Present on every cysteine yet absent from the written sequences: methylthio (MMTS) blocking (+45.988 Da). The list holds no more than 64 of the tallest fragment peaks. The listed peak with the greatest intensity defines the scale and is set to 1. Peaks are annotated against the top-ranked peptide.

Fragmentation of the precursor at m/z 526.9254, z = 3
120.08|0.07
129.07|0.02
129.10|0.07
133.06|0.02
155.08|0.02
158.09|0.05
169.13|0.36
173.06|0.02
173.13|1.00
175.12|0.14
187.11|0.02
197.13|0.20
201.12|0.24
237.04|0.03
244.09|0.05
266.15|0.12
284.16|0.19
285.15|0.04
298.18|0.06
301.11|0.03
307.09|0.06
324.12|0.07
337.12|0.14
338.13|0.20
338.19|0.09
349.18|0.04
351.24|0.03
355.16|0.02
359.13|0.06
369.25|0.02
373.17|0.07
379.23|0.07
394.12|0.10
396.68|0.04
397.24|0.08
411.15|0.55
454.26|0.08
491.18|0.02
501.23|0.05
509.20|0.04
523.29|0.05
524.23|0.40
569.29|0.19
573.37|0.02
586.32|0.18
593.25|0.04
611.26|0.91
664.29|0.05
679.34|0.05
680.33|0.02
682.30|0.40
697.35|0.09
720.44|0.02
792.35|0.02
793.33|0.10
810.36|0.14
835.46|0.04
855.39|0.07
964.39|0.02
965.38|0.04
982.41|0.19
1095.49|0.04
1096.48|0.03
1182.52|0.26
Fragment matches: 158.09 y1-NH3, 169.13 int(PV-CO), 173.06 int(GD), 173.13 a2, 175.12 y1, 187.11 int(VS), 197.13 int(PV), 201.12 b2, 237.04 int(SC), 244.09 int(DQ), 266.15 int(PVS-H2O), 284.16 int(PVS), 298.18 b3, 301.11 int(GDQ), 307.09 y2-NH3, 324.12 y2, 369.25 a4, 373.17 int(SLGD), 379.23 b4-H2O, 394.12 y3-NH3, 396.68 y7-H2O++, 397.24 b4, 411.15 y3, 454.26 int(PVSLG), 524.23 y4, 569.29 int(PVSLGD), 593.25 y5-H2O, 611.26 y5, 664.29 y6-H2O, 682.30 y6, 792.35 y7-H2O, 793.33 y7-NH3, 810.36 y7, 964.39 y9-H2O, 965.38 y9-NH3, 982.41 y9, 1095.49 y10, 1182.52 y11
First choice: SLPVSLGDQASISCR [99%]
PTMs: only the fixed ones
Molecular formula: C64H111N19O23S2
Intensity explained: 81%
Backbone bonds with an ion: 12 of 14
Measured neutral mass: 1577.754 Da

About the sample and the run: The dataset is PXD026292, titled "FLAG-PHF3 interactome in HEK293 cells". Organism: Homo sapiens. Conditions of this sample: strain: HEK293T; material: cells (anti-FLAG immunoprecipitate); treatment: empty vector control; time: 48 h after transfection; extract: glycine eluate, trypsin digest. For digestion, trypsin was used. MS instrument: Q Exactive | fragmentation: HCD.